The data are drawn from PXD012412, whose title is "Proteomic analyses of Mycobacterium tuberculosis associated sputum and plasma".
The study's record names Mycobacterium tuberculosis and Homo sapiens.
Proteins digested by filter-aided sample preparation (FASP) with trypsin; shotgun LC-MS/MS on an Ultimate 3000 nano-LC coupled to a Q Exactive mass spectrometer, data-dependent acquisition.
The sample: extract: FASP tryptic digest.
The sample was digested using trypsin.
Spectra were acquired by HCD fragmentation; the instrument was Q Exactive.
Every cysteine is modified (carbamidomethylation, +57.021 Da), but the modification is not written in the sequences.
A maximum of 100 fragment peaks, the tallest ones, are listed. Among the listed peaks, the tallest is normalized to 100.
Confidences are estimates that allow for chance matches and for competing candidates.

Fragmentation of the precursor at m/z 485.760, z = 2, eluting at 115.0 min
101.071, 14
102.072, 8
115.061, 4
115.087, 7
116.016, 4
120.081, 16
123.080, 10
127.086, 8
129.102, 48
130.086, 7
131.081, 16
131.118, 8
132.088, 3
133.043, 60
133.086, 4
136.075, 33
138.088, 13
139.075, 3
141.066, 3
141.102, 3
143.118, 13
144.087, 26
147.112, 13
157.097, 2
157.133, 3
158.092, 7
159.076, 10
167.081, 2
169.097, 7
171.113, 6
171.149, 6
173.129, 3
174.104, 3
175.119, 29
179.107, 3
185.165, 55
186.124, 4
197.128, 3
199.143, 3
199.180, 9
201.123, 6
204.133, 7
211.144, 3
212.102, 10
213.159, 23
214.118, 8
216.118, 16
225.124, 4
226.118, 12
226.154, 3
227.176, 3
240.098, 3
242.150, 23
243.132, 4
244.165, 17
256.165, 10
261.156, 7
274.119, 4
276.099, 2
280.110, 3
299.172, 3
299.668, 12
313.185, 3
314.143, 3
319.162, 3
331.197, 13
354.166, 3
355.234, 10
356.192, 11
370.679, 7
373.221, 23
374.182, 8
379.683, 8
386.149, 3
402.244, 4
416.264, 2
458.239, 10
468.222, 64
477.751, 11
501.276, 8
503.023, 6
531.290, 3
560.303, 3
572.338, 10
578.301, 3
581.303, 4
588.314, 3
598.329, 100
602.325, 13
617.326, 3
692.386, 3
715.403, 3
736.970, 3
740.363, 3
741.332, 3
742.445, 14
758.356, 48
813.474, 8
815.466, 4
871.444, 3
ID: VLCPQPTR
Certainty: confident
PTMs: only the fixed ones; Theoretical neutral mass: 969.5066 Da; Intensity explained: 38%; Species: Homo sapiens; Observed mass: 969.505 Da; Specificity: one end was not made by the enzyme; Stretches of unproven order: P6-T7
Peak labels: imm. Q = 101.071; imm. C(cam) = 133.043; y1-NH3 = 158.092; y1 = 175.119; a2 = 185.165; b2 = 213.159; y5(2+) = 299.668; y3-NH3 = 356.192; y6-H2O(2+) = 370.679; y3 = 373.221; y6(2+) = 379.683; int. CPQ = 386.149; y4 = 501.276; y5-NH3 = 581.303; y5 = 598.329; y6-NH3 = 741.332; y6 = 758.356; y7 = 871.444